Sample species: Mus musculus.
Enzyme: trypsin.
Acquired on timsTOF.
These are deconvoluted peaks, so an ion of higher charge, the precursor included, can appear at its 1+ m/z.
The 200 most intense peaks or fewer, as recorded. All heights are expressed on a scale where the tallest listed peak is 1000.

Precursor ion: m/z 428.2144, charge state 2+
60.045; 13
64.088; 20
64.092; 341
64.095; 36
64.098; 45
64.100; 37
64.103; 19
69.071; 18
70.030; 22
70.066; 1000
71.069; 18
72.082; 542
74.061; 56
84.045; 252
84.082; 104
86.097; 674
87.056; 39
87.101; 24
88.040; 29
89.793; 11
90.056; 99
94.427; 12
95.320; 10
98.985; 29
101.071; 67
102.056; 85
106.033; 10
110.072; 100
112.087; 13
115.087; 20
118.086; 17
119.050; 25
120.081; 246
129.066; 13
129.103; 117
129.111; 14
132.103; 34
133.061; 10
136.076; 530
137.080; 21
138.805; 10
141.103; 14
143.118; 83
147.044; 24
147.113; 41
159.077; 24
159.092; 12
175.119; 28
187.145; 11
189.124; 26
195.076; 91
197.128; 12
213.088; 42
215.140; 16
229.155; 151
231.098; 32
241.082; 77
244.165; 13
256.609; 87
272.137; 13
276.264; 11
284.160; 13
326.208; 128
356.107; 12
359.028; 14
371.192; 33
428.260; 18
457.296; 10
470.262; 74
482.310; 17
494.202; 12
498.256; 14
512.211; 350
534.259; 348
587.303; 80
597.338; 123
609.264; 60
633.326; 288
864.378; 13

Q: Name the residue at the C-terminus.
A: Leucine or isoleucine, i.e. L/I.

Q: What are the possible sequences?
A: EEDRPPL (confidence 0.99)

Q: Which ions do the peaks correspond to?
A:
132.10	y1
229.16	y2
326.21	y3
482.31	y4
597.34	y5
241.08	b2-H2O
356.11	b3-H2O
512.21	b4-H2O
256.61	b4-H2O 2+
609.26	b5-H2O
102.06	a1
231.10	a2
70.07	immonium P
84.05	immonium E-H2O
86.10	immonium L/I
88.04	immonium D
112.09	immonium R-NH3
71.07	immonium P iso1
87.10	immonium L/I iso1

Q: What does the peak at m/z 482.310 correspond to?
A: m/z 482.310 = y4; the last 4 residues (RPPL), charge 1+.

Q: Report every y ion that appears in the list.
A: y1, y2, y3, y4 and y5.

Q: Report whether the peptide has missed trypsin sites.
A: No.

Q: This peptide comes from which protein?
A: Coatomer subunit beta (Copb1, Q9JIF7), residues 536 to 542.